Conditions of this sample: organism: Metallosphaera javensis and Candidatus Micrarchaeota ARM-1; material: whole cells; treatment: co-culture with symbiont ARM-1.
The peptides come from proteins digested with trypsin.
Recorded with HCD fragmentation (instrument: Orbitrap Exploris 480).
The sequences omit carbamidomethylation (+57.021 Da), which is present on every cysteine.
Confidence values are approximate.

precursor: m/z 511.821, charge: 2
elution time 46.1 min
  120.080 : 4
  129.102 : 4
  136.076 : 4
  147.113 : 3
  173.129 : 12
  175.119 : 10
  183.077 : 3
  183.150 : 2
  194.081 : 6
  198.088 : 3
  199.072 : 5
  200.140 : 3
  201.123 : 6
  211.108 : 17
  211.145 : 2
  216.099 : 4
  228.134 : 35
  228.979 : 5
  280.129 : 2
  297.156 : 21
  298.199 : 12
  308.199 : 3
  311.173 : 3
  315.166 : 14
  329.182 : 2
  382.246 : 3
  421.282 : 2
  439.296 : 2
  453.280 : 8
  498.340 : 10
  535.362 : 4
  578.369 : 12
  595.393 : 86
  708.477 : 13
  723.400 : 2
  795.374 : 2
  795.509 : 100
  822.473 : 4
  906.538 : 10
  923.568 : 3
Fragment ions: 173.129 (internal SL-CO) | 175.119 (y1) | 183.150 (internal LP-CO) | 198.088 (internal QS-H2O) | 200.140 (a2) | 201.123 (internal SL) | 211.108 (b2-NH3) | 211.145 (internal LP) | 216.099 (internal QS) | 228.134 (b2) | 297.156 (b3-H2O) | 298.199 (y5^2) | 308.199 (internal LPP) | 311.173 (internal QSL-H2O) | 315.166 (b3) | 329.182 (internal QSL) | 421.282 (internal LPPI) | 453.280 (y8-H2O^2) | 498.340 (y4) | 578.369 (y5-NH3) | 595.393 (y5) | 708.477 (y6) | 795.509 (y7) | 906.538 (y8-NH3) | 923.568 (y8)
Rank 1: VQSLPPILR
Chance of being right: 0.99
Elemental formula: C47H83N13O12 | Calculated mass: 1021.6284 Da | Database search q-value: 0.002 | Residues whose order the peaks leave open: P6-L8